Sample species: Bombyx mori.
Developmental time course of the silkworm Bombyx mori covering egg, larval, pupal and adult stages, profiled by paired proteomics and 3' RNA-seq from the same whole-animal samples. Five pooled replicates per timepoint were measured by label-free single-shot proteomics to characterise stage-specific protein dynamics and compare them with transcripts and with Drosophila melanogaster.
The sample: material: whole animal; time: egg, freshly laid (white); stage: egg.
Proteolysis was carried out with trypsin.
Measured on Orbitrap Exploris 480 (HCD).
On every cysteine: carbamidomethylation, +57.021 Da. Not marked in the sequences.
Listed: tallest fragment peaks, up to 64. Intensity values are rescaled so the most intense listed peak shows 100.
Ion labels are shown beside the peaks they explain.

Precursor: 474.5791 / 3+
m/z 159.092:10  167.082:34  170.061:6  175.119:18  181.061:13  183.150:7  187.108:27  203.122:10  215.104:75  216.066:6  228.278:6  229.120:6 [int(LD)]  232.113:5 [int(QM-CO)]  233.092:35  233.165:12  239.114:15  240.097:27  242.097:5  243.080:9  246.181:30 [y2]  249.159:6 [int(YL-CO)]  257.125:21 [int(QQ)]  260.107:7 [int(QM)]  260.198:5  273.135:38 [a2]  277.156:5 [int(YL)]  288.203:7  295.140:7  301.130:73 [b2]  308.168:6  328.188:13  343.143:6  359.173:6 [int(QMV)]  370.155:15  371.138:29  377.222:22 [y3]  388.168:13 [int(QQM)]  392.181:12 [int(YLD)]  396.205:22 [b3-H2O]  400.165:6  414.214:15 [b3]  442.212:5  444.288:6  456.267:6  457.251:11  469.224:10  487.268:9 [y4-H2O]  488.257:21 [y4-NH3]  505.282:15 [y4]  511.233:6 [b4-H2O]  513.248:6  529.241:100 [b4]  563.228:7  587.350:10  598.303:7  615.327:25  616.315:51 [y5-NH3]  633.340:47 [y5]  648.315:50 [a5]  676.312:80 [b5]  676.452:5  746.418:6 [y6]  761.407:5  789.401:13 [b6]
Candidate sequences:
- HYLDFIQQMVK, very strong
PTMs: none | Molecular formula: C66H100N16O17S | Calculated mass: 1420.7173 Da | Intensity explained: 57% | Measured neutral mass: 1420.715 Da | Residues whose order the peaks leave open: H1-Y2, V10-K11